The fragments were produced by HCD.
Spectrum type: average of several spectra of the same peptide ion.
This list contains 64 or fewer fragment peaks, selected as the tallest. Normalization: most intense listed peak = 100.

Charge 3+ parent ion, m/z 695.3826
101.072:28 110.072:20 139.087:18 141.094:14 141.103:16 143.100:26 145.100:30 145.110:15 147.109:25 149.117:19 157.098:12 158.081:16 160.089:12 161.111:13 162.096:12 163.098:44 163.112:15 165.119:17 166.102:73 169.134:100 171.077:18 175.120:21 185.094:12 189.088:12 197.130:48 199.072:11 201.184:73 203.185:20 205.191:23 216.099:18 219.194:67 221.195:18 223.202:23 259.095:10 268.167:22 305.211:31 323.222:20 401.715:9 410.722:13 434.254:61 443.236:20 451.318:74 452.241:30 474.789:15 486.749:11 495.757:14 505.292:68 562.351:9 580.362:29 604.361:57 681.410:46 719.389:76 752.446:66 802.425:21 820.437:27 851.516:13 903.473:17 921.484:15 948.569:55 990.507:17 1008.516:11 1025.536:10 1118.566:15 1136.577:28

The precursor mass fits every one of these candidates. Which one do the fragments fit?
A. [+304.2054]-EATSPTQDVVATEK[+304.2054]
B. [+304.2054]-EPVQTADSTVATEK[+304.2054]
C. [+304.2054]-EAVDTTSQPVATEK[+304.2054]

[+304.2054]-EAVDTTSQPVATEK[+304.2054], listed as C.

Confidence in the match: 99%
Peak labels: 101.072 -> Imm-Q; 169.134 -> int. PV-CO; 171.077 -> int. TS-H2O; 189.088 -> int. TS; 197.130 -> int. PV; 216.099 -> int. SQ; 268.167 -> int. PVA; 305.211 -> tag ion; 434.254 -> b1; 451.318 -> y1; 474.789 -> y6(2+); 505.292 -> b2; 562.351 -> y2-H2O; 580.362 -> y2; 604.361 -> b3; 681.410 -> y3; 719.389 -> b4; 752.446 -> y4; 802.425 -> b5-H2O; 820.437 -> b5; 851.516 -> y5; 903.473 -> b6-H2O; 921.484 -> b6; 948.569 -> y6; 990.507 -> b7-H2O; 1008.516 -> b7; 1118.566 -> b8-H2O; 1136.577 -> b8